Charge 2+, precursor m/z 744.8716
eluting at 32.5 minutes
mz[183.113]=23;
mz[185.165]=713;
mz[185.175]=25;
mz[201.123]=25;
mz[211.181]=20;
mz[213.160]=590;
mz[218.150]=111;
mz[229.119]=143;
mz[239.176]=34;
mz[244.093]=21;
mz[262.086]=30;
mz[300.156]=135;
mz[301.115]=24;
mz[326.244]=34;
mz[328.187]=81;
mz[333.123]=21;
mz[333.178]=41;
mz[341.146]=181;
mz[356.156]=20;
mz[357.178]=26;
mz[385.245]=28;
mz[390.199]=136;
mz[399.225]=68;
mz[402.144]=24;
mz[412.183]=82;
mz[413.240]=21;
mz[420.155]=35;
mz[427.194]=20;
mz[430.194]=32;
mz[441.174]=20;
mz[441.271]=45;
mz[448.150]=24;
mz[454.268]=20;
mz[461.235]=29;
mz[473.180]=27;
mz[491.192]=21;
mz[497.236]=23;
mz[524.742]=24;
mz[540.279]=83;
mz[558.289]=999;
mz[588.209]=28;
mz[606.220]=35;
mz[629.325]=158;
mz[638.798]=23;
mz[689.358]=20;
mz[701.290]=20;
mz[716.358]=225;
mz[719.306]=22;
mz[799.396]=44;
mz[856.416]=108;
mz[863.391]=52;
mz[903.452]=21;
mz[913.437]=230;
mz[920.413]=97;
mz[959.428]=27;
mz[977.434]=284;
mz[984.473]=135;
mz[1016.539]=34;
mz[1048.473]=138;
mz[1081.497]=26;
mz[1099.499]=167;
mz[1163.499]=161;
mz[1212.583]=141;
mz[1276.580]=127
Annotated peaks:
218.150 → y2+
333.178 → y3+
390.199 → y4+
461.235 → y5+
558.289 → y6+
629.325 → y7+
716.358 → y8+
863.391 → y9+
920.413 → y10+
977.434 → y11+
1048.473 → y12+
524.742 → y12++
1163.499 → y13+
1276.580 → y14+
638.798 → y14++
213.160 → b2+
326.244 → b3+
441.271 → b4+
201.123 → y2-NH3+
540.279 → y6-H2O+
799.396 → y9-CH4SO+
856.416 → y10-CH4SO+
959.428 → y11-H2O+
984.473 → y12-CH4SO+
1099.499 → y13-CH4SO+
1212.583 → y14-CH4SO+
913.437 → b10-H2O+
185.165 → a2+
229.119 → internal-LD
244.093 → internal-DAG
262.086 → internal-GGM[+15.9949]
300.156 → internal-LDA
301.115 → internal-DAGG
328.187 → internal-VLD
333.123 → internal-AGGM[+15.9949]
341.146 → internal-PAGD
357.178 → internal-LDAG
399.225 → internal-VLDA
412.183 → internal-PAGDA
Top hit: LVLDAGGM[+15.9949]SAPAGDAK, probability 0.99
PTMs: oxidation on M8
Monoisotopic mass: 1487.7290 Da
Share of listed intensity explained: 90%
Backbone bonds with an ion: 13 of 15
From protein: Glycosyl transferase family 1 domain-containing protein (CT2204, Q8KAF8)
Location: 364-379
Observed mass: 1487.729 Da
Order not shown by the fragments: L1-V2, A15-K16

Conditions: Organism(s): Chlorobaculum tepidum TLS. Sample details: material: extracellular sulfur globules; time: 20 hours post incubation. Protein digestion was performed with trypsin. Dissociation method: HCD.